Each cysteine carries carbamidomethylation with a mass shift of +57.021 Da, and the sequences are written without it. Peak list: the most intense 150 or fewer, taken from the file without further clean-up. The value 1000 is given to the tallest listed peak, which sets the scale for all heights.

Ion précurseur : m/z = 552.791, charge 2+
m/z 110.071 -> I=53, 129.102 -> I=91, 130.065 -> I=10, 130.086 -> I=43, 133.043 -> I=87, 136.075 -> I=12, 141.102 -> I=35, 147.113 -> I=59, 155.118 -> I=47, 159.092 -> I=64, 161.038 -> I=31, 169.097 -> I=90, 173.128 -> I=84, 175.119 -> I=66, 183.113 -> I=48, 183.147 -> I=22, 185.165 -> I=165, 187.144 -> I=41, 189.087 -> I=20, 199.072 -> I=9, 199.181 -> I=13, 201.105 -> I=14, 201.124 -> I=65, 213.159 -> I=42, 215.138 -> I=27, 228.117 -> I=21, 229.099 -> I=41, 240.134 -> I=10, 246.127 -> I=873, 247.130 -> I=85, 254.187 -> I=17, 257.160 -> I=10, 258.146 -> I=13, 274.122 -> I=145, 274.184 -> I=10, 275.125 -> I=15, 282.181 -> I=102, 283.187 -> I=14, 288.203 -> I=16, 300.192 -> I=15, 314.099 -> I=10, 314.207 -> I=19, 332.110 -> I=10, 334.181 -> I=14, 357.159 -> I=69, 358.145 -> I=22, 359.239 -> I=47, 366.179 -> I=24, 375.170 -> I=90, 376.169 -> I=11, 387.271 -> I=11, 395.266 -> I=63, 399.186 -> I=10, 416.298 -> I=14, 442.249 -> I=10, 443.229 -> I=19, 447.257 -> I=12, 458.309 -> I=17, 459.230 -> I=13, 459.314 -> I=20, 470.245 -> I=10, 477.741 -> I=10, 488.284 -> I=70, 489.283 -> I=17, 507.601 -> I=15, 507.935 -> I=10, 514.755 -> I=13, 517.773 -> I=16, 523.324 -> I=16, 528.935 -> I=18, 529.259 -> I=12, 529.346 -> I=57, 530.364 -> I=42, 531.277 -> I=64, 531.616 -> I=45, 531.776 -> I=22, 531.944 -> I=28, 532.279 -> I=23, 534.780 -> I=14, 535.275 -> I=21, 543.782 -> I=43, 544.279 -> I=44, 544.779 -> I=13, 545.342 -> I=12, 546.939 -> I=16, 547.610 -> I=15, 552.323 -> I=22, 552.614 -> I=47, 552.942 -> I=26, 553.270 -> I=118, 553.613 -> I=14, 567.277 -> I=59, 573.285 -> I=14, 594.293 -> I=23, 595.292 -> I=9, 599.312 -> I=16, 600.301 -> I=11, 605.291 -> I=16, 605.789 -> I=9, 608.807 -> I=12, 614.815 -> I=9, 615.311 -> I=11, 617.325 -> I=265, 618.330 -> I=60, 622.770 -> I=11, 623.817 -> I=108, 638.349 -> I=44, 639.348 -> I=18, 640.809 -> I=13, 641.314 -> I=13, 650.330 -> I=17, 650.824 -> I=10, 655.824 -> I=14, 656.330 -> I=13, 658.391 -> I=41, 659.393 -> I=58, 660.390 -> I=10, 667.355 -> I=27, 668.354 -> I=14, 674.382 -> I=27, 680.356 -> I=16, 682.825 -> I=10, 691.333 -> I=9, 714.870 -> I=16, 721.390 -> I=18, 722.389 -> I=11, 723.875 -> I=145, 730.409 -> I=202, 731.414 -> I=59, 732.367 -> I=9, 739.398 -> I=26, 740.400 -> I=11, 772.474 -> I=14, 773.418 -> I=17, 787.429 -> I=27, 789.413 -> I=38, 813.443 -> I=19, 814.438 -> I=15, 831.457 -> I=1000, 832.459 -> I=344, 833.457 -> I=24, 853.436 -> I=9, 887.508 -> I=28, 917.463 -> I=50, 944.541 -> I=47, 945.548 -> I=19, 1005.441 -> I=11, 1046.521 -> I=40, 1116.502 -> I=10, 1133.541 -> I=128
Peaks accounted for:
133.043 → a1
175.119 → y1
187.144 → internal IT-CO
215.138 → internal IT
246.127 → a2
247.130 → a2 isotope
274.122 → b2
275.125 → b2 isotope
288.203 → y2
357.159 → b3-H2O
359.239 → y3
375.170 → b3
470.245 → b4-H2O
488.284 → y4
489.283 → y4 isotope
543.782 → p-H2O++
544.279 → p-NH3++
544.779 → p-NH3++ isotope
599.312 → y5-H2O
600.301 → y5-NH3
617.325 → y5
618.330 → y5 isotope
730.409 → y6
731.414 → y6 isotope
813.443 → y7-H2O
831.457 → y7
832.459 → y7 isotope
833.457 → y7 2nd isotope
944.541 → y8
945.548 → y8 isotope
Peptide: CITIEEAIR
How sure: confident
Modifications: only the fixed ones; Explained intensity: 52%; Bonds covered: 8 of 8; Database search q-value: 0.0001; Precursor neutral mass: 1103.567 Da
Another precursor seems to contribute: LVSILSEQDEELRK, charge 3, m/z 553.64; its peaks: y1 147.113, b2 213.159, b3 300.192, y3 416.298, y4 545.342, y5 674.382, y6 789.413, y7 917.463, y9 1133.541

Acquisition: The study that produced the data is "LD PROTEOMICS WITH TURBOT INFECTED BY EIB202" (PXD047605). Sample from Scophthalmus maximus. Sample details: material: liver lipid droplets; time: 48 hours post-injection; treatment: PBS injection (control). Cleaved with trypsin. MS instrument: Q Exactive HF | fragmentation: HCD.